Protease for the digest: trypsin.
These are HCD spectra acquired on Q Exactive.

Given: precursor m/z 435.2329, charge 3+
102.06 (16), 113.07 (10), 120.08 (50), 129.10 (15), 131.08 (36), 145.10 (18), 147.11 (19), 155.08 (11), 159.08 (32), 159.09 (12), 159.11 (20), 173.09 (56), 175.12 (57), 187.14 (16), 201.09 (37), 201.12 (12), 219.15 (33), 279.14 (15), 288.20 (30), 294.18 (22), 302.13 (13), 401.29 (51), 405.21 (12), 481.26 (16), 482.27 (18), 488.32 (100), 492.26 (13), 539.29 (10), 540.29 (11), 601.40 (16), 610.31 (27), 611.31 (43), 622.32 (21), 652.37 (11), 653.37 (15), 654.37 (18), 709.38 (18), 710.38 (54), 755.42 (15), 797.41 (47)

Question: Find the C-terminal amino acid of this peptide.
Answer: That is arginine (R).

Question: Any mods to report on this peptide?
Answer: None.

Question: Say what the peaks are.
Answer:
175.12 → y1 +R
288.20 → y2 +I
401.29 → y3 +L
488.32 → y4 +S
601.40 → y5 +L
201.09 → b2 +AE
302.13 → b3 +T
173.09 → a2
102.06 → immonium E

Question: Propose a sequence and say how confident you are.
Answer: AETAESNLSLIR 99%

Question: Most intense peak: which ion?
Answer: m/z 488.32 is labelled y4, which refers to the last 4 residues (SLIR), charge 1+.